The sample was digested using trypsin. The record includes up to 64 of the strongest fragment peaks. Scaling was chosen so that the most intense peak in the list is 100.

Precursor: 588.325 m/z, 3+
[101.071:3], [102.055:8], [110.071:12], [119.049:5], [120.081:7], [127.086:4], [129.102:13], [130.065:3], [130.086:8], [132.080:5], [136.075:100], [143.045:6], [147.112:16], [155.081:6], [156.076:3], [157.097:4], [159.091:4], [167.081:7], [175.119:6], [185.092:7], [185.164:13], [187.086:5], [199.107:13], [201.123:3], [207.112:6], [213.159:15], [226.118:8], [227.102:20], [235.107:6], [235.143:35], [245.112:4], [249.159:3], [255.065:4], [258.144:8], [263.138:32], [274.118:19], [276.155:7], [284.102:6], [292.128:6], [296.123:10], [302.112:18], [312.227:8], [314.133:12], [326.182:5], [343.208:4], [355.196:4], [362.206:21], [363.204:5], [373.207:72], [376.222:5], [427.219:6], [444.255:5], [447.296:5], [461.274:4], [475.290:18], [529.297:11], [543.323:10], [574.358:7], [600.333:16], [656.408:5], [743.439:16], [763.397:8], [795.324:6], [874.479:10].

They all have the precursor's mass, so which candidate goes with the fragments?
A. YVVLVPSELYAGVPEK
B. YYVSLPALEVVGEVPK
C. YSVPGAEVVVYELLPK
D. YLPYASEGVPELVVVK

YVVLVPSELYAGVPEK, listed as A. Matched fragment ions of the b and y series: 10 for A, 2 for B, 1 for C and 1 for D.

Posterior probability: 99%
Peak identities: 147.11 y1, 276.16 y2, 373.21 y3, 529.30 y5, 600.33 y6, 763.40 y7, 263.14 b2, 362.21 b3, 475.29 b4, 574.36 b5, 129.10 y1-H2O, 130.09 y1-NH3, 258.14 y2-H2O, 355.20 y3-H2O, 235.14 a2, 447.30 a4, 157.10 internal GV, 167.08 internal PS-H2O, 185.09 internal PS, 185.16 internal VL-CO, 199.11 internal PE-CO, 207.11 internal YA-CO, 213.16 internal VL, 227.10 internal PE, 235.11 internal YA, 292.13 internal YAG, 296.12 internal PSE-H2O, 312.23 internal VVL, 314.13 internal PSE, 427.22 internal PSEL, 102.06 immonium E, 136.08 immonium Y